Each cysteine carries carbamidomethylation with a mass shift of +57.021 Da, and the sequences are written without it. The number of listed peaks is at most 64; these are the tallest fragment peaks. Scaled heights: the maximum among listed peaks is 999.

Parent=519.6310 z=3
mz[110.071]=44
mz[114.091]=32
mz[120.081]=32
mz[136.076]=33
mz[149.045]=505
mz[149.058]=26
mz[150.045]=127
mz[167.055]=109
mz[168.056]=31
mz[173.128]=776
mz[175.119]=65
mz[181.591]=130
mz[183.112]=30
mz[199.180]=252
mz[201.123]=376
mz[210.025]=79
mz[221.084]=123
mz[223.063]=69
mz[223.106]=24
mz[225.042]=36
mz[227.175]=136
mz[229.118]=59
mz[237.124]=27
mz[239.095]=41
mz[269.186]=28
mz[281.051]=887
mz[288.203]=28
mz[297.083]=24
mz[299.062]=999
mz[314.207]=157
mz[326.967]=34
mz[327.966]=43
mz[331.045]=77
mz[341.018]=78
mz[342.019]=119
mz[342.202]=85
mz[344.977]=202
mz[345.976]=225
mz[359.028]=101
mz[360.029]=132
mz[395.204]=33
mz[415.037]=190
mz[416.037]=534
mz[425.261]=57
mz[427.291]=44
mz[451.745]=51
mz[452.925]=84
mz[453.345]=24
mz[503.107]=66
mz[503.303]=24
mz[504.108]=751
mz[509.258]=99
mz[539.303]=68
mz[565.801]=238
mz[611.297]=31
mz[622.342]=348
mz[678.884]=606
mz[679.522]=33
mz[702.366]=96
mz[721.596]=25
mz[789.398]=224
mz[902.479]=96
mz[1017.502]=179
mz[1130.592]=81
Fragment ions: 110.07 -> imm H, 136.08 -> imm Y, 173.13 -> a2, 175.12 -> y1, 183.11 -> b2-H2O, 201.12 -> b2, 288.20 -> y2, 314.21 -> b3, 342.20 -> int. LLD, 395.20 -> y6^2+, 425.26 -> y3, 427.29 -> b4, 451.75 -> y7^2+, 452.93 -> y11^3+, 453.35 -> int. LILL, 509.26 -> y8^2+, 539.30 -> y4, 565.80 -> y9^2+, 622.34 -> y10^2+, 678.88 -> y11^2+, 702.37 -> y5, 789.40 -> y6, 902.48 -> y7, 1017.50 -> y8, 1130.59 -> y9
Call: SLILLDLSYNHLR
Estimated confidence: very high
PTMs: none
Elemental formula: C71H117N19O20
Calculated mass: 1555.8722 Da
Matched intensity: 38%
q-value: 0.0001
Protein's organism: Homo sapiens
Precursor neutral mass: 1555.871 Da
Residues whose order the peaks leave open: S1-L2

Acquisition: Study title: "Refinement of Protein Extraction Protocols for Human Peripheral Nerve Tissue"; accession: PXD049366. The sample originates from Homo sapiens. Sample details: material: sural nerve tissue, fresh frozen; extract: RIPA buffer then 8 M urea, Bullet Blender; dose: 600 µg tissue. Digestion: trypsin. Mass spectrometer Orbitrap Eclipse, fragmentation HCD.